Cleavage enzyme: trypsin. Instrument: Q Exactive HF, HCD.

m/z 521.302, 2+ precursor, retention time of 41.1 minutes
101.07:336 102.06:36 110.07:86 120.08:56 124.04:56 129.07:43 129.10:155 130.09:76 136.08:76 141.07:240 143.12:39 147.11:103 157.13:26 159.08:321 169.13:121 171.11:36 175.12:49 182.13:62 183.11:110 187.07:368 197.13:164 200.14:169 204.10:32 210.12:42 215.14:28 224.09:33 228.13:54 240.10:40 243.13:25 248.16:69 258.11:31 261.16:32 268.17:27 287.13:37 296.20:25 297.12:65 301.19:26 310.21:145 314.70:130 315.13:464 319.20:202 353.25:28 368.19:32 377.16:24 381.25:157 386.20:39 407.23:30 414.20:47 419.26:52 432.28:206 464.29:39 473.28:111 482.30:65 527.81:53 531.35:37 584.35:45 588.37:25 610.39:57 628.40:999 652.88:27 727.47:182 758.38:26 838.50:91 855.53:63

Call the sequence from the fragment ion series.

A neutral mass of 1040.589 Da follows from the precursor at m/z 521.302 with charge 2+.

The y-ion series, read from the C-terminus, with a start of 19.018 (water plus a proton):
y1 147.11: +128.09 = K
y2 248.16: +101.05 = T
y3 319.20: +71.04 = A
y4 432.28: +113.08 = L/I
y5 531.35: +99.07 = V
y6 628.40: +97.05 = P
y7 727.47: +99.07 = V
y8 855.53: +128.06 = Q
End of the y ladder to MH+: 186.07 = a mass that would fit W, or A + D, or E + G

The b series goes from the N-terminus, and its starting value is a proton (1.007):
b? 187.07: +186.06 = a mass that would fit W, or A + D, or E + G
b? 315.13: +128.06 = Q
b? 414.20: +99.07 = V

These singly charged ions give only part of the sequence: (186.06 Da)QVPVLATK. Each L may be isoleucine.

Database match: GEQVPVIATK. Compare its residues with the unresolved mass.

186.06 Da is GE, whose residues add up to 186.064.
Total: 1040.587 Da calculated, 1040.589 Da from the precursor.

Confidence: 0.99
Matched peaks:
147.11,y1
248.16,y2
319.20,y3
432.28,y4
531.35,y5
628.40,y6
314.70,y6^2
727.47,y7
855.53,y8
187.07,b2
315.13,b3
414.20,b4
129.10,y1-H2O
130.09,y1-NH3
301.19,y3-H2O
610.39,y6-H2O
838.50,y8-NH3
419.26,y8-H2O^2
297.12,b3-H2O
159.08,a2
287.13,a3
386.20,a4
169.13,int(VP-CO)
197.13,int(VP)
200.14,int(QV-CO)
228.13,int(QV)
240.10,int(EQ-H2O)
258.11,int(EQ)
296.20,int(VPV)
310.21,int(PVI)
381.25,int(PVIA)
482.30,int(PVIAT)
101.07,Imm-Q
102.06,Imm-E